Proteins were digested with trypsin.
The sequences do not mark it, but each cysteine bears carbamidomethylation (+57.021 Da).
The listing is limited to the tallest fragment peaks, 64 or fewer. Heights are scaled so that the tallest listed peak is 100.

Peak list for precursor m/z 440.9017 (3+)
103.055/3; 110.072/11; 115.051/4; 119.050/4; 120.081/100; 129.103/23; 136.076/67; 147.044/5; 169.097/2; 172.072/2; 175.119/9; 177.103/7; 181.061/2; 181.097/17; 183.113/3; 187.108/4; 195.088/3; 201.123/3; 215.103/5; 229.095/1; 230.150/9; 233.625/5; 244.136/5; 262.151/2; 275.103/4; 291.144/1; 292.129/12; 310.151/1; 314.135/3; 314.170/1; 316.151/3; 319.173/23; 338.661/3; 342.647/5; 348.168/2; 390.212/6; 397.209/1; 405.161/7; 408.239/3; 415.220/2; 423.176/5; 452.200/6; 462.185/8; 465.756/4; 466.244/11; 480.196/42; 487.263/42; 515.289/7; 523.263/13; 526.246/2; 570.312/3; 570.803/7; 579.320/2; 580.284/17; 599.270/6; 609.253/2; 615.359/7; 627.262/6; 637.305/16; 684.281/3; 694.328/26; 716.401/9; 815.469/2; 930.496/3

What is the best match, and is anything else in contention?
YQVDVTKPAGSR (prob. 99%)

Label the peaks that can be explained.
136.08 imm(Y), 487.26 y5, 319.17 y3, 292.13 b2, 466.24 b8++, 716.40 y7, 175.12 y1, 515.29 y10++, 615.36 y6, 570.80 y11-NH3++, 390.21 y4, 244.14 y5++, 275.10 b2-NH3, 465.76 y9++, 930.50 y9, 316.15 internal DVT, 570.31 y11-H2O++, 408.24 y8++, 415.22 internal VDVT, 262.15 y2, 815.47 y8, 579.32 y11++, 314.17 internal VDV
Probably co-isolated: HGGGGGGFGGGGFGSR (3+, m/z 440.87): 195.09 b2, 423.18 b6, 480.20 b7, 523.26 y5, 580.28 y6, 627.26 b8, 637.31 y7, 684.28 b9, 694.33 y8